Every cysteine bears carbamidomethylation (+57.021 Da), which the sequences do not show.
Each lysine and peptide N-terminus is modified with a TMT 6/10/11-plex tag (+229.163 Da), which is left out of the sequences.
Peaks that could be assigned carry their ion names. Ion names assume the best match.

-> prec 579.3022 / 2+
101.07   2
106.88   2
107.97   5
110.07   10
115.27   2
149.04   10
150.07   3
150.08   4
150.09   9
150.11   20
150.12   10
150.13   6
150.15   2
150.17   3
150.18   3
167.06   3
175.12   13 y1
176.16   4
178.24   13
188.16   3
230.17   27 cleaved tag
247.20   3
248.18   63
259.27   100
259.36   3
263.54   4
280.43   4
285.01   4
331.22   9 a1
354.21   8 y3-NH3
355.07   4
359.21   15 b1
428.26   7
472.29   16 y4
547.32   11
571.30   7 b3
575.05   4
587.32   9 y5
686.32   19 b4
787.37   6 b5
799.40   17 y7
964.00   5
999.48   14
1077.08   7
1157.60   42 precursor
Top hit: EPDDTPVR (confidence 99%)
Modifications: only the fixed ones; Calculated mass: 1156.5927 Da; Error: -2.5 ppm; Intensity explained: 35%; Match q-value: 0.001; Measured neutral mass: 1156.590 Da

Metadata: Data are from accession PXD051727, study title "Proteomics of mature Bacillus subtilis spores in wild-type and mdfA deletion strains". Material from Bacillus subtilis PY79 was analysed. For digestion, trypsin was used. Spectra were acquired on Orbitrap Fusion.